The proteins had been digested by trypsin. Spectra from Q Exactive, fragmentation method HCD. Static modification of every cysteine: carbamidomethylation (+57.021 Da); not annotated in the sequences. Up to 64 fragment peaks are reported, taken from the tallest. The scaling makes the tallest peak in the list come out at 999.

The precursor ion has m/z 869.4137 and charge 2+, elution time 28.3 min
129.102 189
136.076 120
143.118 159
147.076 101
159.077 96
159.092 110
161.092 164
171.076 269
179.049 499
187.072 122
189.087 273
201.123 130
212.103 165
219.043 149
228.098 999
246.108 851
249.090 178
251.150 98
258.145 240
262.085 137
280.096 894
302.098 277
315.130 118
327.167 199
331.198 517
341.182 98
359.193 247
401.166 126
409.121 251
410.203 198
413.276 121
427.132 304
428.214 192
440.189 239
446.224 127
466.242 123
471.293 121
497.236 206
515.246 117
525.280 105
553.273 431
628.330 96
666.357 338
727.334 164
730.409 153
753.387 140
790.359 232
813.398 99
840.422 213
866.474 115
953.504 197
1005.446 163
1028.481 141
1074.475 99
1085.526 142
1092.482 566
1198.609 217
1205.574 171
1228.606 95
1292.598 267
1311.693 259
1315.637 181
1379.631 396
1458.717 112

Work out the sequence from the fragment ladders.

The precursor ion at m/z 869.4137 carries charge 2+, so its neutral mass is 1736.813 Da.

For the y series, read from the C-terminus and start from water plus a proton (19.018):
y1 179.049: +160.031 = C(+57.02)
y2 280.096: +101.047 = T
y3 427.132: +147.036 = M(+15.99)
y(n) 790.359: +363.227 = an unassigned stretch
y(n) 1005.446: +215.087 = possibly N + T, or Q + S (order not shown)
y(n) 1092.482: +87.036 = S
y(n) 1205.574: +113.092 = L/I
y(n) 1292.598: +87.024 = S
y(n) 1379.631: +87.033 = S
Final y -> MH+: 358.19 = an unassigned stretch

b ladder from the N-terminus, baseline proton = 1.007:
b2 189.087: +188.080 = possibly G + M, or S + T (order not shown)
b3 246.108: +57.021 = G
b4 359.193: +113.085 = L/I
b5 446.224: +87.031 = S
b(n) 1085.526: +639.302 = an unassigned stretch
b(n) 1198.609: +113.083 = L/I
b(n) 1311.693: +113.084 = L/I
b(n) 1458.717: +147.024 = M(+15.99)
MH+ - H2O - last b ion: 261.09 = possibly C(+57.02) + T, or F + N, or M(+15.99) + N (order not shown)

Across the two ladders, b 1085.526 to the complement of y 790.359: 137.06 = H

These steps get as far as {188.080}GLSSLS{215.087}HLLM[+15.9949]TC, leaving the gaps open. L stands for leucine or isoleucine, which have the same mass.

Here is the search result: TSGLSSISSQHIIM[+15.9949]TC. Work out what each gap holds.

188.080 Da is TS, whose residues add up to 188.080.
215.087 Da is SQ, whose residues add up to 215.091.
Peptide mass: 1736.807 Da (calculated).

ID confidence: confident
Matched peaks:
m/z 161.092: a2
m/z 171.076: b2-H2O
m/z 179.049: y1
m/z 189.087: b2
m/z 201.123: int LS
m/z 228.098: b3-H2O
m/z 246.108: b3
m/z 249.090: int M[+15.9949]T
m/z 251.150: int HI
m/z 258.145: int SGL
m/z 262.085: y2-H2O
m/z 280.096: y2
m/z 331.198: a4
m/z 341.182: b4-H2O
m/z 359.193: b4
m/z 409.121: y3-H2O
m/z 427.132: y3
m/z 428.214: b5-H2O
m/z 440.189: int SSQH
m/z 446.224: b5
m/z 466.242: int SQHI
m/z 515.246: b6-H2O
m/z 628.330: b7-H2O
m/z 790.359: y6
m/z 1005.446: y8
m/z 1028.481: y9-CH4SO
m/z 1074.475: y9-H2O
m/z 1085.526: b11
m/z 1092.482: y9
m/z 1198.609: b12
m/z 1205.574: y10
m/z 1228.606: y11-CH4SO
m/z 1292.598: y11
m/z 1311.693: b13
m/z 1315.637: y12-CH4SO
m/z 1379.631: y12
m/z 1458.717: b14